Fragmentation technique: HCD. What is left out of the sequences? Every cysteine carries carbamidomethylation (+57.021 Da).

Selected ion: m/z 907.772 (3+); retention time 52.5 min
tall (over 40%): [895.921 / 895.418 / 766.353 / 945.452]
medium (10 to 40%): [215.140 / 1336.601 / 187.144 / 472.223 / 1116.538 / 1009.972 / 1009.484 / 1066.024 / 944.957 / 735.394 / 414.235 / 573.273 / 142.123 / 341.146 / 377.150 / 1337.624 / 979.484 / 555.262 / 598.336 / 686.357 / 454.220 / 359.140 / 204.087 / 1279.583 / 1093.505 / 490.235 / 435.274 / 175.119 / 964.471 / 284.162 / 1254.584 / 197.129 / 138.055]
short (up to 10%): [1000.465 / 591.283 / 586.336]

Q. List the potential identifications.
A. LTSGMTLEVPDQLGWENDHYFLR - high

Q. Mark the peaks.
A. 175.12 [y1], 435.27 [y3], 598.34 [y4], 735.39 [y5], 964.47 [y7], 1093.51 [y8], 1279.58 [y9], 1336.60 [y10], 895.42 [y14^2], 944.96 [y15^2], 1009.48 [y16^2], 1066.02 [y17^2], 1116.54 [y18^2], 215.14 [b2], 490.24 [b5], 591.28 [b6], 1000.47 [y16-H2O^2], 197.13 [b2-H2O], 284.16 [b3-H2O], 472.22 [b5-H2O], 573.27 [b6-H2O], 686.36 [b7-H2O], 1254.58 [b12-H2O], 187.14 [a2], 341.15 [internal PDQ], 377.15 [internal TSGM], 895.92 [y14^2 M+1], 945.45 [y15^2 M+1]

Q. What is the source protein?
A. Biotinidase (BTD, P43251), residues 500 to 522.

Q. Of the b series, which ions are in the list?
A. b2, b5 and b6.

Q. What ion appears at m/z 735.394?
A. That peak, m/z 735.394, is y5: the last 5 residues (HYFLR), charge 1+.